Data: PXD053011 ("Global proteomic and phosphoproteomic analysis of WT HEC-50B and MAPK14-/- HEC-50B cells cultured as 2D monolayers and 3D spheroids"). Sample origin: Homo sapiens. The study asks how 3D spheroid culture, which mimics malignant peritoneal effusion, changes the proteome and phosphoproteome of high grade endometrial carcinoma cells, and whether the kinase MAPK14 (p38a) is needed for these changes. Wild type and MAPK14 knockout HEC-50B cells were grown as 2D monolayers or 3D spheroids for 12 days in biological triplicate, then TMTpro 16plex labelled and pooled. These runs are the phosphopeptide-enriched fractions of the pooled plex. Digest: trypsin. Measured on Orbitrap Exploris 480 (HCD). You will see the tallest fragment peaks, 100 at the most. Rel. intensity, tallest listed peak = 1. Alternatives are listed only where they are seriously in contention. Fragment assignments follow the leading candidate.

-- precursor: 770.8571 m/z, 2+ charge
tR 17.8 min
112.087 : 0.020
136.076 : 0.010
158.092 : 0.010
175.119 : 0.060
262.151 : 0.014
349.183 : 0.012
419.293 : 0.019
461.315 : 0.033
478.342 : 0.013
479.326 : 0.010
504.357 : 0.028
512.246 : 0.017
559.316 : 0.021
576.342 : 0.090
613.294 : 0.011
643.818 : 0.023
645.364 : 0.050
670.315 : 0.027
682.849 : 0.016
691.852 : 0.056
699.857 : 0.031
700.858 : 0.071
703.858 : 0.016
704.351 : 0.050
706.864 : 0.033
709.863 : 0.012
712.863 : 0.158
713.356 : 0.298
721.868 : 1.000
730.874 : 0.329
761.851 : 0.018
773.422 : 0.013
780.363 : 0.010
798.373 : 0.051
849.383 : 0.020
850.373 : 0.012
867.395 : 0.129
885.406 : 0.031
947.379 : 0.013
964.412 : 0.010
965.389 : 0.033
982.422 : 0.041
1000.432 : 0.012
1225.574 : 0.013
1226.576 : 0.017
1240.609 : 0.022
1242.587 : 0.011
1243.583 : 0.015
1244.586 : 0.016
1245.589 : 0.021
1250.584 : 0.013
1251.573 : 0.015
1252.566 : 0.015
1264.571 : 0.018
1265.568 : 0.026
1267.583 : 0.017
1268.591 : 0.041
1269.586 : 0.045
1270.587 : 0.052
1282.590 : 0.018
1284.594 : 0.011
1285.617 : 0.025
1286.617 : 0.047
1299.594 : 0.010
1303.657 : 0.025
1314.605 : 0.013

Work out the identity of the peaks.
175.119 y1, 262.151 y2, 349.183 y3, 512.246 y4, 613.294 y5, 670.315 y6, 798.373 y7, 461.315 b1, 576.342 b2, 158.092 y1-NH3, 780.363 y7-H2O, 867.395 y8-H3PO4, 982.422 y9-H3PO4, 559.316 b2-NH3, 645.364 b3-H3PO4, 773.422 b4-H3PO4, 721.868 parent-H3PO4++, 761.851 parent-H2O++, 112.087 immonium R-NH3, 136.076 immonium Y

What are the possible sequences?
[+304.2071]-RDS[+79.9663]QGTYSSR (99%)

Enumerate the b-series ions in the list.
b1 and b2.

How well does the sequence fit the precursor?
Theoretical m/z = 770.8574, thus error = -0.4 ppm.